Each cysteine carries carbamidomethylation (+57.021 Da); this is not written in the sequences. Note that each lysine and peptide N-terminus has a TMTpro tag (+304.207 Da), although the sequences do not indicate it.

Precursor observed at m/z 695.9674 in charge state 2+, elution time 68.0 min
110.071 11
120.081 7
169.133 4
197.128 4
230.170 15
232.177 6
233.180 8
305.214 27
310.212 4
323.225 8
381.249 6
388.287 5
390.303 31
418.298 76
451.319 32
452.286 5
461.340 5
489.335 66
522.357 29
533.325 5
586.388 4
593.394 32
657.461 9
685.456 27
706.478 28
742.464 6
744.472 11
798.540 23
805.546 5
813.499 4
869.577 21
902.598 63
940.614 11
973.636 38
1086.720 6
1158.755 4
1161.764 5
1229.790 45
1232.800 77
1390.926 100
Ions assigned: 451.319 = y_1, 522.357 = y_2, 593.394 = y_3, 706.478 = y_4, 805.546 = y_5, 902.598 = y_6, 973.636 = y_7, 418.298 = b_1, 489.335 = b_2, 586.388 = b_3, 685.456 = b_4, 798.540 = b_5, 869.577 = b_6, 940.614 = b_7, 390.303 = a_1, 461.340 = a_2, 657.461 = a_4, 1390.926 = parent, 169.133 = internal-PV-CO, 197.128 = internal-PV, 310.212 = internal-PVL, 381.249 = internal-APVL, 452.286 = internal-PVLAA, 305.214 = whole tag
Matches:
  IAPVLAAK: almost certain, 99%
Modified residues: only the fixed ones | Calculated monoisotopic mass: 1389.9205 Da | Matched intensity: 74% | Stretches of unproven order: none

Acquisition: Material from Rattus norvegicus was analysed. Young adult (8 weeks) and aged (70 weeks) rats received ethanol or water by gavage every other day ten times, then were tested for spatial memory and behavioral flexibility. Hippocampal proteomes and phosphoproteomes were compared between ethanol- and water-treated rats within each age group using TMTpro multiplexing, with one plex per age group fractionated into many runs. Protease: trypsin. Data were collected on Q Exactive HF.